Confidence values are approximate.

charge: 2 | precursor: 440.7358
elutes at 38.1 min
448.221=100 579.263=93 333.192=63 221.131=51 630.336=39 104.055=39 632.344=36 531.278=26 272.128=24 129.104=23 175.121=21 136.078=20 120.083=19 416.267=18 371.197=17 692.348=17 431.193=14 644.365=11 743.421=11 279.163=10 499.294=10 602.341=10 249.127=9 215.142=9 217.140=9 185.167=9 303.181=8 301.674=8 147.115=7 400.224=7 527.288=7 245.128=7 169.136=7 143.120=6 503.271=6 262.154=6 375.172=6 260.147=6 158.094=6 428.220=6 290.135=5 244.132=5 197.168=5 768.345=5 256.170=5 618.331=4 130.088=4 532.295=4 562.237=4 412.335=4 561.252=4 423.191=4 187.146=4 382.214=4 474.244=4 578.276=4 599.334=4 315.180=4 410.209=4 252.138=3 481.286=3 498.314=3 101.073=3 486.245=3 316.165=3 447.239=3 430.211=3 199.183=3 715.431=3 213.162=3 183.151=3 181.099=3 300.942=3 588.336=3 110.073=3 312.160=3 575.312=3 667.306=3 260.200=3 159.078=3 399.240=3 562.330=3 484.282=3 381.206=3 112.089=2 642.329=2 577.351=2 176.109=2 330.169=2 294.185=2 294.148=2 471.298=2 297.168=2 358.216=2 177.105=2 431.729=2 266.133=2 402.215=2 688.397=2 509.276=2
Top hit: TFTDLAGR (prob. 95%)
Monoisotopic mass: 879.4450 Da
Share of listed intensity explained: 18%
Cleavages seen: 4 of 7
Residues whose order the peaks leave open: T1-F2, T3-D4, A6-G7
Matched peaks:
mz,ion
112.09,imm. R-NH3
120.08,imm. F
158.09,y_1-NH3
175.12,y_1
221.13,a_2
249.13,b_2
303.18,y_3
381.21,y_7-H2O²⁺
399.24,y_4-NH3
416.27,y_4
431.73,prec-H2O²⁺
632.34,y_6

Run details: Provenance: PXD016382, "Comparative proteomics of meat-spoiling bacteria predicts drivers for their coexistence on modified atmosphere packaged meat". Sample conditions: material: bacterial cells; medium: meat simulation medium; time: exponential growth phase. Protein cleavage by trypsin. The mass spectrometer used was Q Exactive HF-X, with HCD as the fragmentation method.